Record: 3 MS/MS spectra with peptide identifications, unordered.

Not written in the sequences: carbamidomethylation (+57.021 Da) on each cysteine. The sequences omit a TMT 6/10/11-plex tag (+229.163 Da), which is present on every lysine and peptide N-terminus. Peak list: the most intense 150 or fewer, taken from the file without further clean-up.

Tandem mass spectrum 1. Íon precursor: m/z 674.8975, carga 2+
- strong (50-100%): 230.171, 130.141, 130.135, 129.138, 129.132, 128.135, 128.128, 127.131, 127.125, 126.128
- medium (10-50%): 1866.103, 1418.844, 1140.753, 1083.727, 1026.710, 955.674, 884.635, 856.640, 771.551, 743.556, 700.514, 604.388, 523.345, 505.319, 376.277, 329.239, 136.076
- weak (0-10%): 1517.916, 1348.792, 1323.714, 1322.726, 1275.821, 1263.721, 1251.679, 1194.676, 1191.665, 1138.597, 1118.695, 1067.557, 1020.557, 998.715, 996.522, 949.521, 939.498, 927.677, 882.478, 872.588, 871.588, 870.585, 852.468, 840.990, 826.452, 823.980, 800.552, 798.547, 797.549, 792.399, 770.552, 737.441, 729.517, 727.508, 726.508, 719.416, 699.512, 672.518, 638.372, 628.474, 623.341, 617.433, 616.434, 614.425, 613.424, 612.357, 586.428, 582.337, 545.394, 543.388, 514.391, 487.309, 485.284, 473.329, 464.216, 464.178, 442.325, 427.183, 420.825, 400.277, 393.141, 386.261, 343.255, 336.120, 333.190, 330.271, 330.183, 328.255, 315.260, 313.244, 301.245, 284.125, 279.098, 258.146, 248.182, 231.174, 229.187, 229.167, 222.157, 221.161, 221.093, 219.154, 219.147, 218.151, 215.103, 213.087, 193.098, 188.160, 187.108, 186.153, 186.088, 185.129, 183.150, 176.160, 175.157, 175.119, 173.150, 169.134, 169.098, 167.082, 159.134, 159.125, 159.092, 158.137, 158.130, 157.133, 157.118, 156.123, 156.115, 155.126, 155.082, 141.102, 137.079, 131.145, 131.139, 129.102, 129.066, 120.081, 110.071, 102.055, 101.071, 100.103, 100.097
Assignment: VAPDVDFK
Chance of being right: 99%
Chemical formula: C57[13C]8H103N11[15N]2O17 | Explained intensity: 62% | Species: Homo sapiens
Assignments: 120.081 imm F | 126.128 reporter ion | 127.125 reporter ion | 127.131 reporter ion | 128.128 reporter ion | 128.135 reporter ion | 129.132 reporter ion | 129.138 reporter ion | 130.135 reporter ion | 130.141 reporter ion | 131.139 reporter ion | 131.145 reporter ion | 230.171 cleaved tag | 231.174 cleaved tag 13C | 301.245 a1 | 329.239 b1 | 376.277 y1 | 400.277 b2 | 523.345 y2 | 612.357 b4 | 638.372 y3 | 737.441 y4 | 826.452 b6 | 852.468 y5 | 949.521 y6 | 1020.557 y7 | 1348.792 p

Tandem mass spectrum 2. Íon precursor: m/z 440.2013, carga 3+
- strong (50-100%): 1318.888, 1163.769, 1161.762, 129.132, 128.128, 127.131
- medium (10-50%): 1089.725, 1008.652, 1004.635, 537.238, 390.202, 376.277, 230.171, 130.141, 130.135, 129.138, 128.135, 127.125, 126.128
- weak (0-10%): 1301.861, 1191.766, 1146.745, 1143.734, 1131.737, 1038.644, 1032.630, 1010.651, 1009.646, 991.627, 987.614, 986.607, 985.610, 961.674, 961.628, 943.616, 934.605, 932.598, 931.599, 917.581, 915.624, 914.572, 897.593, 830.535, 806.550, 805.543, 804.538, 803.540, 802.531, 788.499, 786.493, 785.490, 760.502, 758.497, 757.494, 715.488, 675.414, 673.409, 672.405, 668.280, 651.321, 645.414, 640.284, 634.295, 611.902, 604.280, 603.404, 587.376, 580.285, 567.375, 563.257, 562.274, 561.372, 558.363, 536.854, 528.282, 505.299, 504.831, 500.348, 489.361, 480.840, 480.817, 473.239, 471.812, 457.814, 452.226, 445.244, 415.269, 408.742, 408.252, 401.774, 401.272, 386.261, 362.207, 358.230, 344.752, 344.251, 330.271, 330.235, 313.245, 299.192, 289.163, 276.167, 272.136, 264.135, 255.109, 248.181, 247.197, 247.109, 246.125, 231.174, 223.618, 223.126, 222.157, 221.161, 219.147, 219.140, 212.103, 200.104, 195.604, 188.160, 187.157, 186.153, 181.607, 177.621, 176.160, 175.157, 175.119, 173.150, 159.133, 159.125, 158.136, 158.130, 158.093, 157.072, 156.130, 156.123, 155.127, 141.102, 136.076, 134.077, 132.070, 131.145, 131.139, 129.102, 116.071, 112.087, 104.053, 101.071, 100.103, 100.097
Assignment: CM(ox)MAQYNR
Chance of being right: 85%
Chemical formula: C50[13C]4H88N15[15N]O16S3 | Explained intensity: 52% | Species: Homo sapiens
Assignments: 101.071 imm Q | 104.053 imm M | 112.087 imm R-NH3 | 126.128 reporter ion | 127.125 reporter ion | 127.131 reporter ion | 128.128 reporter ion | 128.135 reporter ion | 129.132 reporter ion | 129.138 reporter ion | 130.135 reporter ion | 130.141 reporter ion | 131.139 reporter ion | 131.145 reporter ion | 136.076 imm Y | 158.093 y1-NH3 | 175.119 y1 | 230.171 cleaved tag | 231.174 cleaved tag 13C | 272.136 y2-NH3 | 289.163 y2 | 362.207 a1 | 390.202 b1 | 452.226 y3 | 473.239 b2-CH4SO | 537.238 b2 | 562.274 y4-H2O | 563.257 y4-NH3 | 580.285 y4 | 604.280 b3-CH4SO | 634.295 y5-NH3 | 640.284 a3 | 651.321 y5 | 668.280 b3

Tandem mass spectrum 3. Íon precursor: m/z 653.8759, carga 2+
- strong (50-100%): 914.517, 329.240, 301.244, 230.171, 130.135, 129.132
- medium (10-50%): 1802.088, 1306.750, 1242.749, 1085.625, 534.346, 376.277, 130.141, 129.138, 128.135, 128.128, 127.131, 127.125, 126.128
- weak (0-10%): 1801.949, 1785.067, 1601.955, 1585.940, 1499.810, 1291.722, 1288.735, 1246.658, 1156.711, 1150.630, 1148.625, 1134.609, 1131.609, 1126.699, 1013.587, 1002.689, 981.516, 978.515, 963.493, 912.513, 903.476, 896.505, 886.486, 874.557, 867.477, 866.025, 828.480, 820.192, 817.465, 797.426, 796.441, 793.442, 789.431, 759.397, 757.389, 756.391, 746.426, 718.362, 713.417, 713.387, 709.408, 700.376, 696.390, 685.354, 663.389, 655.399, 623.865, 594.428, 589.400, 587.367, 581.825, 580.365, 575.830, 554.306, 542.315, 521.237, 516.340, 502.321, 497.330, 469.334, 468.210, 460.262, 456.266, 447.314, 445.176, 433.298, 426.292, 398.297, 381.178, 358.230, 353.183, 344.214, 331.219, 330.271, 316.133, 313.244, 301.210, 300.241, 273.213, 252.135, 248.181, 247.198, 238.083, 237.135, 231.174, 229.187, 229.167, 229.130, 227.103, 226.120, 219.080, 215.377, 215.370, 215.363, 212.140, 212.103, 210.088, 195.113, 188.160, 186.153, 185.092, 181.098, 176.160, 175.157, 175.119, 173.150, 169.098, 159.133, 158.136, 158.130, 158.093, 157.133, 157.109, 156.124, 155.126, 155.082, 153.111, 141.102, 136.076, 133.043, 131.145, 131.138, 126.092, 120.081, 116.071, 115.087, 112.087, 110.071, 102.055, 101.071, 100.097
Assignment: VPAM(ox)ESAK
Chance of being right: 99%
Chemical formula: C51[13C]8H101N11[15N]2O17S | Explained intensity: 76% | Species: Homo sapiens
Assignments: 102.055 imm E | 126.128 reporter ion | 127.125 reporter ion | 127.131 reporter ion | 128.128 reporter ion | 128.135 reporter ion | 129.132 reporter ion | 129.138 reporter ion | 130.135 reporter ion | 130.141 reporter ion | 131.138 reporter ion | 131.145 reporter ion | 230.171 cleaved tag | 231.174 cleaved tag 13C | 301.244 a1 | 316.133 internal-PAM(ox) | 329.240 b1 | 376.277 y1 | 398.297 a2 | 426.292 b2 | 445.176 internal-PAM(ox)E | 447.314 y2 | 469.334 a3 | 497.330 b3 | 516.340 y3-H2O | 534.346 y3 | 580.365 b4-CH4SO | 663.389 y4 | 709.408 b5-CH4SO | 746.426 y5-CH4SO | 796.441 b6-CH4SO | 817.465 y6-CH4SO | 867.477 b7-CH4SO | 914.517 y7-CH4SO | 978.515 y7 | 1306.750 p

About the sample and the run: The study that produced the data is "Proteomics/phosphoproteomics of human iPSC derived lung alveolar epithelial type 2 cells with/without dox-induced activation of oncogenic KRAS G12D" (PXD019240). The sample under study is from Homo sapiens. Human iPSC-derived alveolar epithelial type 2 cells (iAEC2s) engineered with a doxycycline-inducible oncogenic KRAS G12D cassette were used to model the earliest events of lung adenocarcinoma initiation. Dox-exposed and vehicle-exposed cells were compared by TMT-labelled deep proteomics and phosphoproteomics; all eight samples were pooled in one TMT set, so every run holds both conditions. Enzymatic digestion was performed using trypsin. MS instrument: Q Exactive HF-X. The software merged each recognised isotope cluster into one peak at charge 1.